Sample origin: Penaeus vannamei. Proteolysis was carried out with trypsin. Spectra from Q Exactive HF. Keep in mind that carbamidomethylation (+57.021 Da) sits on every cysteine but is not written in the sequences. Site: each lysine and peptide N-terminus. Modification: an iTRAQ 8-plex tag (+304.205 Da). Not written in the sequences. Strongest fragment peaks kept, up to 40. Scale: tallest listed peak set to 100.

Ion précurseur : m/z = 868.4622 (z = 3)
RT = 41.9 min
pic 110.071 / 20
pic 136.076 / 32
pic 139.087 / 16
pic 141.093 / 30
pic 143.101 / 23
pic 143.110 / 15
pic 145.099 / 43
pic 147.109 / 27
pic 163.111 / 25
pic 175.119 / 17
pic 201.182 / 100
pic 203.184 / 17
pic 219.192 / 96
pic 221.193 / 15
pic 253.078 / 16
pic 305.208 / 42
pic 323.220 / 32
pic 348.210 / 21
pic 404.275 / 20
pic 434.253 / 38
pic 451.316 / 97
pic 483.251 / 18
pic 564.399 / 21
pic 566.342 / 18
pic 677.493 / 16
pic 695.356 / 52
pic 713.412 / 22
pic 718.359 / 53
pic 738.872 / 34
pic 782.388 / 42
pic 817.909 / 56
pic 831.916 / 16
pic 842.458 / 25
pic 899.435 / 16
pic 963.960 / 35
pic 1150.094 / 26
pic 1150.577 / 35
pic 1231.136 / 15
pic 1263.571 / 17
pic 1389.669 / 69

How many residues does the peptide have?
The peptide is 16 residues long.

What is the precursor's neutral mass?
First m/z − 1.00728, then × 3: 2602.365 Da.

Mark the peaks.
451.316 = y(1) +K; 564.399 = y(2) +L; 677.493 = y(3) +L; 434.253 = b(1) +E; 483.251 = b(5)++; 718.359 = b(9)++; 782.388 = b(10)++ +Q; 817.909 = b(11)++ +A; 899.435 = b(12)++ +Y; 963.960 = b(13)++ +E; 136.076 = immonium Y

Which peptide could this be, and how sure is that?
EYRPDLNQDQAYELLK - 0.99

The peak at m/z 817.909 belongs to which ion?
The identity of the m/z 817.909 peak is b(11)++: the first 11 residues (EYRPDLNQDQA), charge 2+.

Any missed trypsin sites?
No site was missed.